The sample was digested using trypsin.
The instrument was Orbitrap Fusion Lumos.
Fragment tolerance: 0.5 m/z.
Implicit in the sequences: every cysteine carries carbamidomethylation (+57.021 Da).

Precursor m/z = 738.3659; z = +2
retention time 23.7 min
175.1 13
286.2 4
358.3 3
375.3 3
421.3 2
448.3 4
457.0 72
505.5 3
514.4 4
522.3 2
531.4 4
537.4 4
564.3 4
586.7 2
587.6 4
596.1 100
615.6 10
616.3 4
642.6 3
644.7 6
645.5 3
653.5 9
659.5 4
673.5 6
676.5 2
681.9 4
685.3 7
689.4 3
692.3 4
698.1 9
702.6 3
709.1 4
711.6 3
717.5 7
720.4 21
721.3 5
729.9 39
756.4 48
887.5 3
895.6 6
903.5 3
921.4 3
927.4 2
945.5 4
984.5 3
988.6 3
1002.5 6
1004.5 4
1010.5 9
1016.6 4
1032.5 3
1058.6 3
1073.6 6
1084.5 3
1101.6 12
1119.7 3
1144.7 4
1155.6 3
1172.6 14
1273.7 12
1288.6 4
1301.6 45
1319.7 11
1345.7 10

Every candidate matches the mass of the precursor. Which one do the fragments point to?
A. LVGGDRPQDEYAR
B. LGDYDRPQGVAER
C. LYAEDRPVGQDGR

B: LGDYDRPQGVAER. Matches (b and y ions) = 5 for A, 19 for B and 4 for C.

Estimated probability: 99%
Fragment annotation: 175.1 = y1 | 358.3 = y3-NH3 | 375.3 = y3 | 421.3 = a4 | 457.0 = y8++ | 531.4 = y5 | 564.3 = b5 | 596.1 = y10++ | 653.5 = y11++ | 659.5 = y6 | 681.9 = y12++ | 720.4 = b6 | 721.3 = b6 13C | 756.4 = y7 | 895.6 = y8-NH3 | 927.4 = b8-H2O | 945.5 = b8 | 984.5 = b9-H2O | 1002.5 = b9 | 1010.5 = y9-NH3 | 1073.6 = a10 | 1084.5 = b10-NH3 | 1101.6 = b10 | 1144.7 = a11 | 1155.6 = b11-NH3 | 1172.6 = b11 | 1273.7 = a12 | 1288.6 = y11-NH3 | 1301.6 = b12 | 1345.7 = y12-NH3